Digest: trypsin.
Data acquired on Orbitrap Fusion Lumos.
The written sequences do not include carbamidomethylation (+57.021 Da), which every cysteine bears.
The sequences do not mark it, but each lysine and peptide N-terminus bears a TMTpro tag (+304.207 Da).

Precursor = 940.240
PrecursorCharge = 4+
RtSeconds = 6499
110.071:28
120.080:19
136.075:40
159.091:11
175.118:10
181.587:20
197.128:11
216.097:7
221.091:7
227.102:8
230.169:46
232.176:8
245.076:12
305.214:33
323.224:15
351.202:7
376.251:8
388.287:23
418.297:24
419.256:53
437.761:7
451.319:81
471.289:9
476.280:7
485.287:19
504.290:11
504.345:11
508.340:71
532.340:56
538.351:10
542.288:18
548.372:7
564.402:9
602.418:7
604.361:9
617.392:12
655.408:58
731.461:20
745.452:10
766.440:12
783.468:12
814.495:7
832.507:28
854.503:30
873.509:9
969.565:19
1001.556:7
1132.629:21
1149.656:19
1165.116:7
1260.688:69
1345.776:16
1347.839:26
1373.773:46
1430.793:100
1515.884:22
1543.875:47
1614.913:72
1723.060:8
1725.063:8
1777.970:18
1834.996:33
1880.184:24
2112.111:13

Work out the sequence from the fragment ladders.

Precursor at m/z 940.240 and 4+, hence neutral mass 3756.931 Da.

Here is the y series, read from the C-terminus and starting from water plus a proton (19.018):
y1 451.319: +432.301 = K(+304.21)
y2 508.340: +57.021 = G
y3 655.408: +147.068 = F
y4 783.468: +128.060 = Q
y5 854.503: +71.035 = A
From the end of the y ladder to the whole peptide (MH+): 2903.44 = a gap, not read here

b ladder as read from the N-terminus, with a proton (1.007) as the base:
b1 418.297: +417.290 = L/I with the terminal +304.21
b3 602.418: +184.121 = possibly A + L/I (order not shown)
b4 731.461: +129.043 = E
b5 832.507: +101.046 = T
b6 969.565: +137.058 = H
b7 1132.629: +163.064 = Y
b8 1260.688: +128.059 = Q
b9 1373.773: +113.085 = L/I
b10 1430.793: +57.020 = G
b11 1543.875: +113.082 = L/I
b12 1614.913: +71.038 = A
b13 1777.970: +163.057 = Y
b14 1834.996: +57.026 = G
b16 2112.111: +277.115 = possibly N + Y (order not shown)

From b 2112.111, y 854.503 and the neutral mass: 792.33 = a gap, not read here

Putting the steps together: L[gap 184.121]ETHYQLGLAYG[gap 277.115][gap 792.33]AQFGK. This is not a full sequence. L is written for L/I.

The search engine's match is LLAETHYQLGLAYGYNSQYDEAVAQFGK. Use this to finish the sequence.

LA weighs 184.121, for the gap of 184.121.
YN weighs 277.106, for the gap of 277.115.
SQYDEAV weighs 792.329, for the gap of 792.33.
Its calculated mass is 3756.928 Da, and the precursor gives 3756.931.

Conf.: 99%
Peak identities: immonium H = 110.07; immonium F = 120.08; immonium Y = 136.08; SQ internal = 216.10; YG internal = 221.09; DE internal = 245.08; tag ion = 305.21; b1 = 418.30; y1 = 451.32; b6-H2O++ = 476.28; b6++ = 485.29; y7-NH3++ = 504.29; y2 = 508.34; b3 = 602.42; y3 = 655.41; b4 = 731.46; y4-NH3 = 766.44; y4 = 783.47; b5-H2O = 814.50; b5 = 832.51; y5 = 854.50; b6 = 969.57; b7 = 1132.63; b8 = 1260.69; a9 = 1345.78; b9 = 1373.77; b10 = 1430.79; a11 = 1515.88; b11 = 1543.88; b12 = 1614.91; b13 = 1777.97; b14 = 1835.00; b16 = 2112.11